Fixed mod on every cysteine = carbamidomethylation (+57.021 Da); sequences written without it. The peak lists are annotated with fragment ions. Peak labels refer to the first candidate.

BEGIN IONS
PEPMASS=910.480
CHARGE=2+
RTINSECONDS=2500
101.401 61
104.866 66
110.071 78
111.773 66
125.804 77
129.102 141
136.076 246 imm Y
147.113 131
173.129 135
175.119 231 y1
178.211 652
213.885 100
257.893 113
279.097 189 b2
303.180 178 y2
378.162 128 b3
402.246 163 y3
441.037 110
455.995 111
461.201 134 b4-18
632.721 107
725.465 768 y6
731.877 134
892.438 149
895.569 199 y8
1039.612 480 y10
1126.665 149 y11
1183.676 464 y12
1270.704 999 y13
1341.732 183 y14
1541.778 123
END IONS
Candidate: YDVTASGSGSGLPLLVQR, 99%
Modified residues: none; Chemical formula: C79H130N22O27; Theoretical neutral mass: 1818.9476 Da; Share of listed intensity explained: 66%; Precursor neutral mass: 1818.945 Da; Termini: one end was not made by the enzyme; Order taken from the database: Y1-D2, G9-S10, G11-L12, P13-L15

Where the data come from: Peptides were fragmented with HCD and the spectra were recorded on Orbitrap Fusion ETD. The peptides are synthetic standards.